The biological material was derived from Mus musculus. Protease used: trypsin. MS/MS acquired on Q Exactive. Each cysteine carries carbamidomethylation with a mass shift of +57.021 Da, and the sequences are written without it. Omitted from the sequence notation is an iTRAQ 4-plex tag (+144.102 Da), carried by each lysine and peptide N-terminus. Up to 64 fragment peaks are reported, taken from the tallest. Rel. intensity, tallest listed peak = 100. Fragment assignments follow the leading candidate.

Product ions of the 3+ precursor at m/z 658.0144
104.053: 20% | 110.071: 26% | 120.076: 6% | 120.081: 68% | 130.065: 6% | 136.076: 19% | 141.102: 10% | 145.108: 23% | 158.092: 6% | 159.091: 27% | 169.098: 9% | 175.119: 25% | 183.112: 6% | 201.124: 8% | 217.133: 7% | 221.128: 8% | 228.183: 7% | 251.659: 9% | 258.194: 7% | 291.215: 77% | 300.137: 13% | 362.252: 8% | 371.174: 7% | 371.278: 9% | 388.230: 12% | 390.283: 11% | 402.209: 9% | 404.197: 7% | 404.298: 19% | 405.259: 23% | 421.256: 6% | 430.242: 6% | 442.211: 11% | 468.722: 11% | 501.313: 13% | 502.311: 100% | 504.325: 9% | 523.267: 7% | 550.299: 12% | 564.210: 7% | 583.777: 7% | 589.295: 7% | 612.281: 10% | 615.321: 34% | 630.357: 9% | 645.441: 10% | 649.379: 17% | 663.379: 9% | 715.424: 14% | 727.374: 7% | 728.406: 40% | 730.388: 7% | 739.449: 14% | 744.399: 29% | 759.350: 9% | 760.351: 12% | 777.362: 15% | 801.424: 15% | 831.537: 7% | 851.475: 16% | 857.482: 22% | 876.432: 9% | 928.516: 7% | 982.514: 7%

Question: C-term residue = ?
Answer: Arginine, R.

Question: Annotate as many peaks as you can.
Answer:
175.119: y1
388.230: y3
501.313: y4
630.357: y5
744.399: y6
857.482: y7
928.516: y8
402.209: b2
615.321: b4
728.406: b5
158.092: y1-NH3
727.374: y6-NH3
104.053: M immonium
145.108: tag ion

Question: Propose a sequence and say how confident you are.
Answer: EQVNLMNAAINELNVR (99%)

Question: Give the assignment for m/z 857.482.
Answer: The m/z 857.482 peak is y7, meaning the last 7 residues (INELNVR), charge 1+.